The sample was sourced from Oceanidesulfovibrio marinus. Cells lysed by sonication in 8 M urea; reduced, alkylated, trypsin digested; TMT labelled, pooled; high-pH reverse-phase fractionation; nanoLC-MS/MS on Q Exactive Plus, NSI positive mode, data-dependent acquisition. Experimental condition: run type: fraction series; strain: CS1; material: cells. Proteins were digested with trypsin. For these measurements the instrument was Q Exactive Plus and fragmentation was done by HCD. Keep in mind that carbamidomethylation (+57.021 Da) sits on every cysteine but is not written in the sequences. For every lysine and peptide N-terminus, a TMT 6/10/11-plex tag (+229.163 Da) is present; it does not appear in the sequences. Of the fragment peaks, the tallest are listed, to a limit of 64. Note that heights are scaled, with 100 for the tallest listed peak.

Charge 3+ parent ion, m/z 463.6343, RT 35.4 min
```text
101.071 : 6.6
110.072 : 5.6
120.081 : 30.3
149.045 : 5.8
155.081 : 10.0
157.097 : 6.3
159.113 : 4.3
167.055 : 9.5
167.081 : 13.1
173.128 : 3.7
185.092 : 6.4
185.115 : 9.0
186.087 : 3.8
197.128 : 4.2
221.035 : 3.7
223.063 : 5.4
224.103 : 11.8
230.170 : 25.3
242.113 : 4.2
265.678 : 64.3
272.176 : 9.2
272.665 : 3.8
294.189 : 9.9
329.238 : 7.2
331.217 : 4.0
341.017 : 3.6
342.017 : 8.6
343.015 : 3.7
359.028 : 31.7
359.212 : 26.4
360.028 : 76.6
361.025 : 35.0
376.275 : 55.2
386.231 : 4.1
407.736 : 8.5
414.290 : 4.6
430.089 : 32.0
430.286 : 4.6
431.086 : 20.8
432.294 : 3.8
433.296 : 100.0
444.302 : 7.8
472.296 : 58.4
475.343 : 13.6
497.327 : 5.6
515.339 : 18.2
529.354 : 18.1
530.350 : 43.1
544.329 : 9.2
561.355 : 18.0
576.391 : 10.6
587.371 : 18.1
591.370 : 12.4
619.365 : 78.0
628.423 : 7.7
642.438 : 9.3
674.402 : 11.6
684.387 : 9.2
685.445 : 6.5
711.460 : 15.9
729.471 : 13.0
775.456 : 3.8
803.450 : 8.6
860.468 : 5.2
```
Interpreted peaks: y1 +K = 376.275 | y2 +G = 433.296 | y3 +Q = 561.355 | b1 +V = 329.238 | b2 +T = 430.286 | b3 +V = 529.354 | b4 +L = 642.438 | b5 +S = 729.471 | y3-17 = 544.329 | y3-17^2+ = 272.665 | b5-18 = 711.460 | immonium Q = 101.071 | intact tag = 230.170
Candidate peptides:
#1 VTVLSVQGK 99%
Modifications: only the fixed ones; Error: +0.4 ppm; Share of listed intensity explained: 26%; From protein: Translational regulator CsrA (csrA, A0A6P1ZGM1); Residues: 20-28; Precursor neutral mass: 1387.881 Da; Order not shown by the fragments: none